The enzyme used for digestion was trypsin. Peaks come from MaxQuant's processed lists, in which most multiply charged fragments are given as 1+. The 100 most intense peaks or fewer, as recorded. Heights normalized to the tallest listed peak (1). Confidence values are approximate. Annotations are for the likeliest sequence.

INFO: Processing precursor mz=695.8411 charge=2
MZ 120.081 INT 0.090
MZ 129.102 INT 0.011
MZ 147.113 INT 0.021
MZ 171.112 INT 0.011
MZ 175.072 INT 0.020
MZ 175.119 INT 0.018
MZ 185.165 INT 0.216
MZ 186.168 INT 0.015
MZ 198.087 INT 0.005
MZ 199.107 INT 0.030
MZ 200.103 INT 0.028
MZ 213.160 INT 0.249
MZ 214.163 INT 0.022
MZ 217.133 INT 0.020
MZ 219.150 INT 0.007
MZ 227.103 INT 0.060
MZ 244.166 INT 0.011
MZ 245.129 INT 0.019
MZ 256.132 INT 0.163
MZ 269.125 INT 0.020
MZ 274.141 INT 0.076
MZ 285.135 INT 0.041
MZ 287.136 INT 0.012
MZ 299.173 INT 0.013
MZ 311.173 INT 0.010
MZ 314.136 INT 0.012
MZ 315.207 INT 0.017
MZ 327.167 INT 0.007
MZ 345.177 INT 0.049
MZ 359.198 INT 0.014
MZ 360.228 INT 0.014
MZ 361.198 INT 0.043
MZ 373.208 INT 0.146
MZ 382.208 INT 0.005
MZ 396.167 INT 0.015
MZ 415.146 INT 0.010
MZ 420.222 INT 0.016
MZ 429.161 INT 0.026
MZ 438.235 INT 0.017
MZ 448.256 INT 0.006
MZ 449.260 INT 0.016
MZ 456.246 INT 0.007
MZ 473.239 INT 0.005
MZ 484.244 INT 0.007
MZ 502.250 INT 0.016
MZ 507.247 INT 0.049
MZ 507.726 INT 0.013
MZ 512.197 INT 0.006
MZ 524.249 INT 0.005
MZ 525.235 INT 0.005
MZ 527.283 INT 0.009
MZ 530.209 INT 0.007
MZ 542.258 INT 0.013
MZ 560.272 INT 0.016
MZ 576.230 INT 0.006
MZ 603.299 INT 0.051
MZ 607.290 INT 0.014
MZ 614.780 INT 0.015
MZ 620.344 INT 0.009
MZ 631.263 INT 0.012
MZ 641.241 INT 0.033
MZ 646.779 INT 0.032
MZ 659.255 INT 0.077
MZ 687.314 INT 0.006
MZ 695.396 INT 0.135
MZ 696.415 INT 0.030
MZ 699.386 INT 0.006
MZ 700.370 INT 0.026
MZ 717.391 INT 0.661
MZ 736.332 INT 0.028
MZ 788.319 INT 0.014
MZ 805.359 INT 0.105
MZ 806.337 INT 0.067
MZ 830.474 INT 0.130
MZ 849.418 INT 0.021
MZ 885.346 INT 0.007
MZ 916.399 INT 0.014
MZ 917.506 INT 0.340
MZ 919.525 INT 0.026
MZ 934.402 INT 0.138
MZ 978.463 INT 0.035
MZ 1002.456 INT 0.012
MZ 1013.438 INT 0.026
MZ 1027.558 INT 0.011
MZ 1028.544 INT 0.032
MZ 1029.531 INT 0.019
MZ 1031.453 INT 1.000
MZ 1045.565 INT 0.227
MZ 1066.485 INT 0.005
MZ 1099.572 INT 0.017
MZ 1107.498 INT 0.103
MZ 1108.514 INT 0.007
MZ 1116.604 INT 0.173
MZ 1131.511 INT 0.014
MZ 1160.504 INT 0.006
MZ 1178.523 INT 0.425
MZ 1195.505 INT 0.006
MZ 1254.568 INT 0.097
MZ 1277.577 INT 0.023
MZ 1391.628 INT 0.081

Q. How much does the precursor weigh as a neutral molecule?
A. With 1.00728 as the proton mass, (m/z − 1.00728) × 2 = 1389.668 Da.

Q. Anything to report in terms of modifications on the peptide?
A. Nope.

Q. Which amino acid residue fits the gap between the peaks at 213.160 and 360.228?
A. Gap of 147.068 observed, consistent with residue mass 147.068 for phenylalanine (F).

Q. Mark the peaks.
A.
147.113,y1+ +K
373.208,y3+ +PE
502.250,y4+ +E
603.299,y5+ +T
805.359,y7+ +SD
934.402,y8+ +E
1031.453,y9+ +P
1178.523,y10+ +F
213.160,b2+ +IV
360.228,b3+ +F
129.102,y1-H2O+
484.244,y4-H2O+
916.399,y8-H2O+
1013.438,y9-H2O+
1160.504,y10-H2O+
185.165,a2+
199.107,PE-CO internal
217.133,FP-CO internal
227.103,PE internal
245.129,FP internal
314.136,PES internal
429.161,PESD internal
473.239,VFPE internal
530.209,PESDT internal
659.255,PESDTE internal
120.081,imm F
186.168,a2+ 13C
214.163,b2+ 13C

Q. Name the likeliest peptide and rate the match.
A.
  IVFPESDTEPEK (prob. 99%)

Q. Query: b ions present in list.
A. b2 and b3.